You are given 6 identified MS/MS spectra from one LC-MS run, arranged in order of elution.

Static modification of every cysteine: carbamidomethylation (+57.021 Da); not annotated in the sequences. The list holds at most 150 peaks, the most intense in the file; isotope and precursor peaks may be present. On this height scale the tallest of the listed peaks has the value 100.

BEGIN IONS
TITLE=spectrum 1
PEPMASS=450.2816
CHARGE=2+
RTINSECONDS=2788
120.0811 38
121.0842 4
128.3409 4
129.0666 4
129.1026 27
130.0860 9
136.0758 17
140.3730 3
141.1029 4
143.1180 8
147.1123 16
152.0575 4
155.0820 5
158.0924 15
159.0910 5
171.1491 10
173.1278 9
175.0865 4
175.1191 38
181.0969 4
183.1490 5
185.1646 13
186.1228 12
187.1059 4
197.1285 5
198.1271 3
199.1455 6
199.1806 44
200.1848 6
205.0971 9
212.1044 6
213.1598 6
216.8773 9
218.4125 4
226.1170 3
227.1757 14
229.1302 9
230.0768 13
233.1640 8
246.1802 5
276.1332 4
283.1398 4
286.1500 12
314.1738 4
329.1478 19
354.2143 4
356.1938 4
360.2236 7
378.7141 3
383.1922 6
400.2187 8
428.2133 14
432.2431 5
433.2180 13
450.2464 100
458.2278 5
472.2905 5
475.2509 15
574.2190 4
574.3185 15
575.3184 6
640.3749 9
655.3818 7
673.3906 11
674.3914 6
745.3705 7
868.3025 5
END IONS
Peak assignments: 147.1123 is y1 | 246.1802 is y2 | 360.2236 is y3 | 475.2509 is y4 | 574.3185 is y5 | 673.3906 is y6 | 227.1757 is b2 | 129.1026 is y1-H2O | 130.0860 is y1-NH3 | 458.2278 is y4-NH3 | 655.3818 is y6-H2O | 199.1806 is a2 | 329.1478 is VDN internal | 428.2133 is VVDN internal | 200.1848 is a2 isotope | 575.3184 is y5 isotope | 674.3914 is y6 isotope
Possible sequences:
  LLVVDNVK - confident
Formula: C41H74N10O12
Precursor mass error: -0.1 ppm
Protein: Penicillin-binding protein activator LpoB (lpoB, B4EVE5)
Residues whose order the peaks leave open: none

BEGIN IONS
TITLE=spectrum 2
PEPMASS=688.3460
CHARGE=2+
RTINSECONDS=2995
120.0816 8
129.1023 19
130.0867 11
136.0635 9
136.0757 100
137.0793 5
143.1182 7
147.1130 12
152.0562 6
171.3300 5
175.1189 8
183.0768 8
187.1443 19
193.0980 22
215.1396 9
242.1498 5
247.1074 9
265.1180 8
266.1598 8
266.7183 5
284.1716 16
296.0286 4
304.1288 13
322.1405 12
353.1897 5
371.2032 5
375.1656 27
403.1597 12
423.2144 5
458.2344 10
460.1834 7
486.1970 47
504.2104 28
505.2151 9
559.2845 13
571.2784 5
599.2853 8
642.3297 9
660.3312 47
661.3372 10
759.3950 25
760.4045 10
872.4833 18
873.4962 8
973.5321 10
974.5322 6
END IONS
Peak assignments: 147.1130 is y1 | 284.1716 is y2 | 371.2032 is y3 | 458.2344 is y4 | 559.2845 is y5 | 660.3312 is y6 | 759.3950 is y7 | 872.4833 is y8 | 973.5321 is y9 | 183.0768 is b2 | 403.1597 is b4 | 504.2104 is b5 | 129.1023 is y1-H2O | 130.0867 is y1-NH3 | 266.1598 is y2-H2O | 353.1897 is y3-H2O | 486.1970 is b5-H2O | 599.2853 is b6-H2O | 375.1656 is a4 | 187.1443 is TL-CO internal | 215.1396 is TL internal | 247.1074 is YT-H2O internal | 265.1180 is YT internal | 304.1288 is GYT-H2O internal | 322.1405 is GYT internal | 136.0757 is immonium Y | 137.0793 is immonium Y isotope | 505.2151 is b5 isotope | 661.3372 is y6 isotope | 760.4045 is y7 isotope | 974.5322 is y9 isotope
Possible sequences:
  [Gln->pyro-Glu]-QAGYTLVTTSSHK - confident
Formula: C60H94N16O21
Precursor mass error: -0.4 ppm
Protein: tRNA/rRNA methyltransferase (PMI0401, B4EUY2)
Residues whose order the peaks leave open: Q1-A2, G3-Y4

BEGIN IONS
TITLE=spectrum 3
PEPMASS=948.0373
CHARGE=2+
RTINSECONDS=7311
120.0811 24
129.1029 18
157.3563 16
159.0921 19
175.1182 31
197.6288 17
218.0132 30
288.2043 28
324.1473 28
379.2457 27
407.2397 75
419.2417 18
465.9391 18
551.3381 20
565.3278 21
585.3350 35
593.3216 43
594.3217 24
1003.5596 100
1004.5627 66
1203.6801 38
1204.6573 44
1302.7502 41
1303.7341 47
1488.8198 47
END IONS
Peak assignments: 175.1182 is y1 | 288.2043 is y2 | 585.3350 is y5 | 1003.5596 is y9 | 1203.6801 is y11 | 1302.7502 is y12 | 1488.8198 is y13 | 407.2397 is b4 | 593.3216 is b5 | 129.1029 is a2 | 379.2457 is a4 | 324.1473 is HW internal | 419.2417 is IPHA internal | 159.0921 is immonium W | 594.3217 is b5 isotope | 1004.5627 is y9 isotope
Possible sequences:
  GVIHWVSIPHAIPAEIR - fairly confident
Formula: C89H139N25O21
Precursor mass error: +1.2 ppm
Protein: Glutamine--tRNA ligase (glnS, B4EV71)
Residues whose order the peaks leave open: G1-H4, S7-I8, P9-I12, P13-E15

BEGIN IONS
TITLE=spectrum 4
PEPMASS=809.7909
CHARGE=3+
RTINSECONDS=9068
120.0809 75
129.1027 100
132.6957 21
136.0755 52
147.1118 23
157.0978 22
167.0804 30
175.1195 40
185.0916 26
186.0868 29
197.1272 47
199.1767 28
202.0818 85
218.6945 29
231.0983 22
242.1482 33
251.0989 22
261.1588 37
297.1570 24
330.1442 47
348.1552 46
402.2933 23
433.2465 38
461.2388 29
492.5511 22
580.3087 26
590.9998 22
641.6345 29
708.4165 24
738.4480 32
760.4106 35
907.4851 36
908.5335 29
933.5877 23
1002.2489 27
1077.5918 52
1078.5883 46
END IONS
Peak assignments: 175.1195 is y1 | 760.4106 is y6 | 907.4851 is y7 | 1077.5918 is y9 | 186.0868 is b2 | 738.4480 is b7 | 297.1570 is b3-NH3 | 242.1482 is AGL internal | 120.0809 is immonium F | 1078.5883 is y9 isotope
Possible sequences:
  NAKPTILIGVSGQAGLFTEEIIR - fairly confident
Formula: C109H183N29O33
Precursor mass error: -1.0 ppm
Protein: NAD-dependent malic enzyme (maeA, B4ESY2)
Residues whose order the peaks leave open: N1-A2, K3-L7, I8-A14, G15-L16, T18-I22

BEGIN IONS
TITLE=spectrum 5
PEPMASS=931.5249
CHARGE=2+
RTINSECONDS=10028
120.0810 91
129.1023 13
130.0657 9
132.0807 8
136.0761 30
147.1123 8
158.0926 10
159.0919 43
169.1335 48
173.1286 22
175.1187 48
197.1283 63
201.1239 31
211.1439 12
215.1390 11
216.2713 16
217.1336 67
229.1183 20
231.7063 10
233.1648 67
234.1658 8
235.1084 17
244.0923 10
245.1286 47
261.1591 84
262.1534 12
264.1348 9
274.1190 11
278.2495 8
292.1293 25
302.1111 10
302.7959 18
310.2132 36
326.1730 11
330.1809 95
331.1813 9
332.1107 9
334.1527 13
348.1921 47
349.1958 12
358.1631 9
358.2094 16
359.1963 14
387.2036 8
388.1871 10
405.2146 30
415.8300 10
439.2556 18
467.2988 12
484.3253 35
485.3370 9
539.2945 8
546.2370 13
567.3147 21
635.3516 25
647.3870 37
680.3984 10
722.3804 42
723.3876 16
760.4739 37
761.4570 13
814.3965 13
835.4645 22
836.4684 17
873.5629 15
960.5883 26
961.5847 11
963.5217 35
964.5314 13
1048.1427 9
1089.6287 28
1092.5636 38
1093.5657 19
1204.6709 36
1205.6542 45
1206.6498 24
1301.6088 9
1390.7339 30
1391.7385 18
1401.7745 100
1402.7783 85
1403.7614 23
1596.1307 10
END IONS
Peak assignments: 175.1187 is y1 | 262.1534 is y2 | 635.3516 is y5 | 722.3804 is y6 | 835.4645 is y7 | 963.5217 is y8 | 1092.5636 is y9 | 1205.6542 is y10 | 1401.7745 is y12 | 261.1591 is b2 | 348.1921 is b3 | 158.0926 is y1-NH3 | 245.1286 is y2-NH3 | 358.2094 is y3-NH3 | 330.1809 is b3-H2O | 233.1648 is a2 | 169.1335 is PV-CO internal | 173.1286 is SL-CO internal | 197.1283 is PV internal | 201.1239 is SL internal | 211.1439 is LP internal | 235.1084 is FS internal | 310.2132 is LPV internal | 439.2556 is PVIE internal | 567.3147 is PVIEQ internal | 680.3984 is PVIEQI internal | 120.0810 is immonium F | 136.0761 is immonium Y | 234.1658 is a2 isotope | 331.1813 is b3-H2O isotope | 349.1958 is b3 isotope | 723.3876 is y6 isotope | 836.4684 is y7 isotope | 964.5314 is y8 isotope | 1093.5657 is y9 isotope | 1206.6498 is y10 isotope | 1402.7783 is y12 isotope
Possible sequences:
  IFSLPVIEQISPYLSR - confident
Formula: C88H140N20O24
Precursor mass error: +0.2 ppm
Protein: Putative glucose-6-phosphate 1-epimerase (PMI1505, B4EXT8)
Residues whose order the peaks leave open: I1-F2, P5-V6, P12-L14
Likely also present: VEPFWDESIIYPLVR, charge 2, m/z 931.99; its peaks: 229.1183 is b2 | 326.1730 is b3 | 484.3253 is y4 | 647.3870 is y5 | 760.4739 is y6 | 960.5883 is y8 | 1089.6287 is y9 | 1390.7339 is y11

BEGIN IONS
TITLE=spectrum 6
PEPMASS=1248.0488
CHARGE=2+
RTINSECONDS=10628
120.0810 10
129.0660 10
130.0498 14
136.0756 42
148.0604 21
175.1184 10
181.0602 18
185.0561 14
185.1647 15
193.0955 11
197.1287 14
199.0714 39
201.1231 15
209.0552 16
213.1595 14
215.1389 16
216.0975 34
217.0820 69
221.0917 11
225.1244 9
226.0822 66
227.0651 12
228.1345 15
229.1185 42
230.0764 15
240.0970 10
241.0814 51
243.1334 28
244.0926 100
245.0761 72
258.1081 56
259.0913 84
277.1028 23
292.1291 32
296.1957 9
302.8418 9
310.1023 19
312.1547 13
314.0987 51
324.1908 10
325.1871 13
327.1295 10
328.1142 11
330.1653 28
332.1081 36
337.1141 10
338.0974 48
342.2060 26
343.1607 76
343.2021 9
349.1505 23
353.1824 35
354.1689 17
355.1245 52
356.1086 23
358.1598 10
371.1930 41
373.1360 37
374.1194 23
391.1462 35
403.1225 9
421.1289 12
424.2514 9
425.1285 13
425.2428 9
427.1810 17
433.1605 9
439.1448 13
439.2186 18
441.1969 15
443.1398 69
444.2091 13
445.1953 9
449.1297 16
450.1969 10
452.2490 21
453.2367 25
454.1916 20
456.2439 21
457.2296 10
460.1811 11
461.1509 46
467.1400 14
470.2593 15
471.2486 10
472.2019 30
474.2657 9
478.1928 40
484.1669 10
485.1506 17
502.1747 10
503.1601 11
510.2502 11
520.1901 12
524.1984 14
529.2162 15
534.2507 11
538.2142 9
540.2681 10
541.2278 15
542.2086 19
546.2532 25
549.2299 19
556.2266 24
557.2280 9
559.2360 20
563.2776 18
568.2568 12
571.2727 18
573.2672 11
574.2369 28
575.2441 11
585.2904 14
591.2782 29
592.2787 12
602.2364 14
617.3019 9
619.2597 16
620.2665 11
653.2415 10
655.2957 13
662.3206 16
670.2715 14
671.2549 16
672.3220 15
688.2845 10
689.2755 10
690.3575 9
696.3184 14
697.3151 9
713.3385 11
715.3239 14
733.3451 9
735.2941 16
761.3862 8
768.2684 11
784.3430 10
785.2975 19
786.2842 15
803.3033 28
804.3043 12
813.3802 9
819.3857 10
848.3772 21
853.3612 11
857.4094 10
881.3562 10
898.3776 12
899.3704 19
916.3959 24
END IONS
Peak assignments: 148.0604 is y1 | 277.1028 is y2 | 391.1462 is y3 | 520.1901 is y4 | 619.2597 is y5 | 245.0761 is b2 | 332.1081 is b3 | 461.1509 is b4 | 574.2369 is b5 | 688.2845 is b6 | 803.3033 is b7 | 916.3959 is b8 | 130.0498 is y1-H2O | 259.0913 is y2-H2O | 373.1360 is y3-H2O | 374.1194 is y3-NH3 | 502.1747 is y4-H2O | 503.1601 is y4-NH3 | 602.2364 is y5-NH3 | 715.3239 is y6-NH3 | 227.0651 is b2-H2O | 314.0987 is b3-H2O | 443.1398 is b4-H2O | 556.2266 is b5-H2O | 670.2715 is b6-H2O | 671.2549 is b6-NH3 | 785.2975 is b7-H2O | 786.2842 is b7-NH3 | 898.3776 is b8-H2O | 899.3704 is b8-NH3 | 217.0820 is a2 | 258.1081 is DAA internal | 292.1291 is AGY internal | 312.1547 is SEL-H2O internal | 330.1653 is SEL internal | 343.1607 is LND internal | 349.1505 is GYQ internal | 353.1824 is QEL-H2O internal | 371.1930 is QEL internal | 444.2091 is SELN internal | 456.2439 is LNDL internal | 457.2296 is DLLD internal | 470.2593 is QELV internal | 471.2486 is ELVE internal | 472.2019 is ELND internal | 478.1928 is GYQE internal | 136.0756 is immonium Y | 557.2280 is b5-H2O isotope | 575.2441 is b5 isotope | 620.2665 is y5 isotope | 804.3043 is b7 isotope
Possible sequences:
  DESELNDLLDAAGYQELVENEE - confident
Formula: C104H159N25O46
Precursor mass error: -1.6 ppm
Protein: Glycine cleavage system H protein (gcvH, B4F0N8)
Residues whose order the peaks leave open: D1-E2, L9-L17

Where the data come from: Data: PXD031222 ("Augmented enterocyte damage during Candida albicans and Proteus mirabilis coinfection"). The study covers Candida albicans and Proteus mirabilis HI4320. Conditions of this sample: strain: HI4320; medium: KBM cell culture medium; treatment: none (unconditioned medium); time: 5 h. Peptides were produced with trypsin as the protease. The peptides were measured on Q Exactive HF.